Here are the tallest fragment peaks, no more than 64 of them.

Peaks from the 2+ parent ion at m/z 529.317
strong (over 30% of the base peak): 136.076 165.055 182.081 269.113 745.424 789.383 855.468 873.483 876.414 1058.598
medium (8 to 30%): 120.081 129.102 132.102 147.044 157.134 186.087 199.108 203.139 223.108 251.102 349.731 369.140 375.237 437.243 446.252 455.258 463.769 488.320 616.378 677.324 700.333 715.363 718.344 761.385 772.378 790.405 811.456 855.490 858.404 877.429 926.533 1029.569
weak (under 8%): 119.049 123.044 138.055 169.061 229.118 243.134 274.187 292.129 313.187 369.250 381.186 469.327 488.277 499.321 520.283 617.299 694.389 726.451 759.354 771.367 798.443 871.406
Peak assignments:
| m/z | ion |
|---|---|
| 132.102 | y1 |
| 203.139 | y2 |
| 499.321 | b4 |
| 726.451 | b6 |
| 855.490 | b7 |
| 926.533 | b8 |
| 463.769 | b8^2 |
| 455.258 | b8-NH3^2 |
Candidate sequences:
#1 KKIENLEAL (probable, 90%)
Molecular formula: C47H84N12O15
Theoretical neutral mass: 1056.6179 Da
Explained intensity: 9%
Bonds covered: 4 of 8

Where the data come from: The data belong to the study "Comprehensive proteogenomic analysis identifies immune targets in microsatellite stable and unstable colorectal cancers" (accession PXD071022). The specimen is from Homo sapiens. Sample details: material: primary tumor tissue (colon); clinical group: colorectal adenocarcinoma; extract: HLA class I peptides (W6/32 immunoprecipitation). Protease digestion: not performed. Spectra from Orbitrap Ascend.